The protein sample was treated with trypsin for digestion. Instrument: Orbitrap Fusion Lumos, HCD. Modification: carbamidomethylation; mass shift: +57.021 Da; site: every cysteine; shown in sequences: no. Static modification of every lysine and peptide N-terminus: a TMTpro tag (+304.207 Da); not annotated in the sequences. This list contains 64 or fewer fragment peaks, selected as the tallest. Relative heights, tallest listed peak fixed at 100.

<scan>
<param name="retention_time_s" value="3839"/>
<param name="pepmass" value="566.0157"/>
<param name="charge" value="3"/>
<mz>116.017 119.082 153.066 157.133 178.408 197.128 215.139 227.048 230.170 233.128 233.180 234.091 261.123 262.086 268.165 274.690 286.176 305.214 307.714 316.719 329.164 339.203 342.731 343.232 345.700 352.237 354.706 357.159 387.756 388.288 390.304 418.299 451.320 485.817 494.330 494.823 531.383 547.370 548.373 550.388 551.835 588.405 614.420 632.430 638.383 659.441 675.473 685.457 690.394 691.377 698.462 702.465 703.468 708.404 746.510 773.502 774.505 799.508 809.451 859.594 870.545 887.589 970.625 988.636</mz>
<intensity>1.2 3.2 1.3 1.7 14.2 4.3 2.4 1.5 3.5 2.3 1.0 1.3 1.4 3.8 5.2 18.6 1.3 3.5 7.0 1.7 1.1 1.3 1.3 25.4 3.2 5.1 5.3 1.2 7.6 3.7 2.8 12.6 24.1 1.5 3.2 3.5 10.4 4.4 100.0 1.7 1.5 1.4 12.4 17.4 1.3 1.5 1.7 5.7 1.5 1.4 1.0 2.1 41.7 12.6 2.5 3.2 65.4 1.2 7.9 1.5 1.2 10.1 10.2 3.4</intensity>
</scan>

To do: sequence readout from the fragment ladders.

Neutral mass 1695.025 Da (precursor m/z 566.0157, 3+).

y ladder (C-terminus first), start = water + proton (19.018):
y1 451.320: +432.302 = K(+304.21)
y2 548.373: +97.053 = P
y3 708.404: +160.031 = C(+57.02)
y4 809.451: +101.047 = T
Between the last y ion and the whole peptide (MH+): 886.58 = an unassigned stretch

b ladder, read from the N-terminal end, beginning with a proton (1.007):
b1 418.299: +417.292 = L/I with the terminal +304.21
b2 531.383: +113.084 = L/I
b3 632.430: +101.047 = T
b4 703.468: +71.038 = A
b5 774.505: +71.037 = A
b6 887.589: +113.084 = L/I
b7 988.636: +101.047 = T
MH+ - H2O - last b ion: 689.39 = an unassigned stretch

Calculated mass 1695.025 Da; matched peptide ILTAALTCPK. The mass differences alone cannot distinguish L from I.

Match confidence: almost certain, 99%
Explained peaks: 197.128 internal LT-H2O, 215.139 internal LT, 234.091 internal TC-CO, 262.086 internal TC, 268.165 internal LTA-H2O, 274.690 y2 2+, 286.176 internal LTA, 305.214 cleaved tag, 354.706 y3 2+, 390.304 a1, 418.299 b1, 451.320 y1, 531.383 b2, 548.373 y2, 614.420 b3-H2O, 632.430 b3, 675.473 a4, 685.457 b4-H2O, 690.394 y3-H2O, 691.377 y3-NH3, 703.468 b4, 708.404 y3, 746.510 a5, 774.505 b5, 809.451 y4, 859.594 a6, 887.589 b6, 970.625 b7-H2O, 988.636 b7